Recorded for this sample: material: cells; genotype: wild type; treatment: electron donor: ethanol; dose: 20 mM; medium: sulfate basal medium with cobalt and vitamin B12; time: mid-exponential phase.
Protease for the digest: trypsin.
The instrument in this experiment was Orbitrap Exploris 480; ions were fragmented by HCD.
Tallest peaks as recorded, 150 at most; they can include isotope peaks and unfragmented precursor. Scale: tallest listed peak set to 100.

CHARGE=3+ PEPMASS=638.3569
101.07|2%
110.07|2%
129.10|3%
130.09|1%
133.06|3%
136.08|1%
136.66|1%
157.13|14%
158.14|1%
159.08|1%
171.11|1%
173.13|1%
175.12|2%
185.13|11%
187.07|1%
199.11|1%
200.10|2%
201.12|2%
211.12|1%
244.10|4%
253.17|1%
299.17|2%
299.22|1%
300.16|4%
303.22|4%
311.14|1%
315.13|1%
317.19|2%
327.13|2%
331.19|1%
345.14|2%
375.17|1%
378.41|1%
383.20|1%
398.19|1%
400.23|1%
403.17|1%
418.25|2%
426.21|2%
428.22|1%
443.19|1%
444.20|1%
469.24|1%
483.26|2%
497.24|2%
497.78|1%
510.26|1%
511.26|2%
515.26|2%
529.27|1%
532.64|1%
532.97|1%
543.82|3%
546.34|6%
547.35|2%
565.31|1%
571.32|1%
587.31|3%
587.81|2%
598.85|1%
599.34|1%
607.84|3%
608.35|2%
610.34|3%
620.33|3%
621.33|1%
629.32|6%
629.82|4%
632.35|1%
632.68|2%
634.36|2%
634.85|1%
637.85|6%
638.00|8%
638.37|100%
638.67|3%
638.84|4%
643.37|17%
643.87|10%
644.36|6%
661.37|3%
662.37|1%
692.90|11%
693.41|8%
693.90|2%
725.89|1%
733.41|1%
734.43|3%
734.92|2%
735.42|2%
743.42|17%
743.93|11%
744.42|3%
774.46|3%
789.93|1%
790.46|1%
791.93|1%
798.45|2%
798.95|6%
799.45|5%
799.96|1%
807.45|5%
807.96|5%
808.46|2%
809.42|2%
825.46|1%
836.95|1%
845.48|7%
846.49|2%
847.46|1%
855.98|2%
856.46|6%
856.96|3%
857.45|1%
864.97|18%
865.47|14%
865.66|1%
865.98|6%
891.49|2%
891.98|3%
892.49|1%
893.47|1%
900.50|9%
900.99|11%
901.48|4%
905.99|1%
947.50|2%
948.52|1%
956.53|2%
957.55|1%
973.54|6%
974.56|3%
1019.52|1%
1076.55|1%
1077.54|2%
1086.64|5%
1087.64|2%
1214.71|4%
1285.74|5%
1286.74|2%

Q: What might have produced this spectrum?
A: LADQTVAQIQALDKDRK 0.99

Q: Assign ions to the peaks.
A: imm. Q (101.07) | y1-H2O (129.10) | y1-NH3 (130.09) | a2 (157.13) | a2 isotope (158.14) | internal-AD-CO (159.08) | internal-VA (171.11) | internal-TV-CO (173.13) | b2 (185.13) | internal-AD (187.07) | internal-AQ (200.10) | internal-TV (201.12) | internal-DQ (244.10) | internal-VAQ (299.17) | b3 (300.16) | y2 (303.22) | internal-ADQ (315.13) | internal-DQT-H2O (327.13) | y5^2 (331.19) | internal-DQT (345.14) | y3-H2O (400.23) | y3 (418.25) | b4 (428.22) | b5-H2O (511.26) | internal-DKDR (515.26) | b5 (529.27) | y9^2 (543.82) | y4 (546.34) | y4 isotope (547.35) | y10-H2O^2 (598.85) | y10-NH3^2 (599.34) | y10^2 (607.84) | y10^2 isotope (608.35) | b6-H2O (610.34) | precursor-H2O^3 (632.35) | precursor-NH3^3 (632.68) | y11-H2O^2 (634.36) | y11-NH3^2 (634.85) | y11^2 (643.37) | y11^2 isotope (643.87) | y5 (661.37) | y5 isotope (662.37) | y12^2 (692.90) | y12^2 isotope (693.41) | y12^2 2nd isotope (693.90) | y13-H2O^2 (734.43) | y13-NH3^2 (734.92) | y13-NH3^2 isotope (735.42) | y13^2 (743.42) | y13^2 isotope (743.93) | y6 (774.46) | y14-H2O^2 (798.45) | y14-NH3^2 (798.95) | y14-NH3^2 isotope (799.45) | y14^2 (807.45) | y14^2 isotope (807.96) | y14^2 2nd isotope (808.46) | b8-H2O (809.42) | y7 (845.48) | y15-H2O^2 (855.98) | y15-NH3^2 (856.46) | y15-NH3^2 isotope (856.96) | y15^2 (864.97) | y15^2 isotope (865.47) | y16-H2O^2 (891.49) | y16-NH3^2 (891.98) | y16^2 (900.50) | y16^2 isotope (900.99) | y8-NH3 (956.53) | y8 (973.54) | y9 (1086.64) | y9 isotope (1087.64) | y10 (1214.71) | y11 (1285.74) | y11 isotope (1286.74)

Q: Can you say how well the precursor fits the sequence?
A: Error in ppm: +5.8 (calculated m/z 638.3532).

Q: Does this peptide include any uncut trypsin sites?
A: The sequence shows 2: after K14 and R16.

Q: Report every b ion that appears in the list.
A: b2, b3, b4 and b5.